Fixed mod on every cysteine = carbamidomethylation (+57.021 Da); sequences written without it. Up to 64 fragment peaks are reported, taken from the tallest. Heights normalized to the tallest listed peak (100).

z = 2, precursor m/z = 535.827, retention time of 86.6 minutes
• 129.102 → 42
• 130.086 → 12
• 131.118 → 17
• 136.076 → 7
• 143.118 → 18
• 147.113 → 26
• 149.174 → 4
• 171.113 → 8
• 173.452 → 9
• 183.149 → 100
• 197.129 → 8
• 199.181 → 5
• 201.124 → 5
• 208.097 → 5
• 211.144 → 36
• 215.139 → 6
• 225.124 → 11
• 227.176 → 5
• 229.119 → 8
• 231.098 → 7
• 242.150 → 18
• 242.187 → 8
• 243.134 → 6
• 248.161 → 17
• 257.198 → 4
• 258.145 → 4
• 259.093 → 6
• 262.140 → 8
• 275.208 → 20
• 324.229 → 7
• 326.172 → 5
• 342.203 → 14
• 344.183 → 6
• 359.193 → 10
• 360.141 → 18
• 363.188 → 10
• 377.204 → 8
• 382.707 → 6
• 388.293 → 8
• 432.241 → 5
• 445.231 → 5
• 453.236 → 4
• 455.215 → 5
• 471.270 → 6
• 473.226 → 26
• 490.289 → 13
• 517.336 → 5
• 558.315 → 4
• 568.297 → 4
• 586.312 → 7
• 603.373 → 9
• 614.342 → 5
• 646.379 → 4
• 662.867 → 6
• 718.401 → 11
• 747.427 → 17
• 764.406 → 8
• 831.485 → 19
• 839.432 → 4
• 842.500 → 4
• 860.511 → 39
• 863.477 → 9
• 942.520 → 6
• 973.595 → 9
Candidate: PILTEEIKK
Match probability: 99%
Other contenders: n/a
Mods: none; Elemental formula: C49H87N11O15; Explained intensity: 51%; Source protein: Electron transfer flavoprotein FAD-binding domain protein (etfA, D5RDU7); Measured neutral mass: 1069.639 Da; Termini: one end was not made by the enzyme
Explained peaks: a2 183.149; y1-H2O 129.102; y7 860.511; b2 211.144; y1 147.113; int LTEE 473.226; y2 275.208; int TEE 360.141; y6 747.427; y1-NH3 130.086; y8 973.595; y3 388.293; b3 324.229; int LTE 344.183; int LTE-H2O 326.172; y4 517.336; y5 646.379; y7-H2O 842.500; y2-H2O 257.198

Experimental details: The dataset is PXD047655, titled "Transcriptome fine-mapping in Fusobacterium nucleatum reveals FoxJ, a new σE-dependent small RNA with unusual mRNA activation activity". Taxonomy: Fusobacterium nucleatum subsp. nucleatum ATCC 23726. Conditions of this sample: strain: ATCC 23726; material: cells; genome: NZ_CP028109.1. Digestion protease: trypsin. Spectra were acquired by HCD fragmentation; the instrument was Orbitrap Fusion.